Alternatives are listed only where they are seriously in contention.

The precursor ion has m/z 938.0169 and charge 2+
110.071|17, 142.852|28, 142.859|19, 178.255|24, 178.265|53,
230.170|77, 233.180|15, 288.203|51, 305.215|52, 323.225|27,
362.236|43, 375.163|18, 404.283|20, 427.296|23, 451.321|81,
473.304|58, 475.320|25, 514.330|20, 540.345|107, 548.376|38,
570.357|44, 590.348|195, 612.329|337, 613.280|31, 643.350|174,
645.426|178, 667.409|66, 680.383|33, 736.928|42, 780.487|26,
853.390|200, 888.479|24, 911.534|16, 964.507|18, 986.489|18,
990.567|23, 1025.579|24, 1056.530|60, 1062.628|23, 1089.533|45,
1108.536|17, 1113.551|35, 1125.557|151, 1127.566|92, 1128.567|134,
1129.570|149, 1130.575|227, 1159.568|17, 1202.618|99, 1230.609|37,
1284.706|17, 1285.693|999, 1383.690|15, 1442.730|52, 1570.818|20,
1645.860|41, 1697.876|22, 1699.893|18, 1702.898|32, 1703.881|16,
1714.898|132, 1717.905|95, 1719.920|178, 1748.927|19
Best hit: not identified

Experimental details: The analysed material came from Mus musculus. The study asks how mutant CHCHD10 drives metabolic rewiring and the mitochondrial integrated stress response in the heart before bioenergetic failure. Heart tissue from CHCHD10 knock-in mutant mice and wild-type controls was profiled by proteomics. Digestion: trypsin. Acquisition: HCD on Orbitrap Fusion Lumos.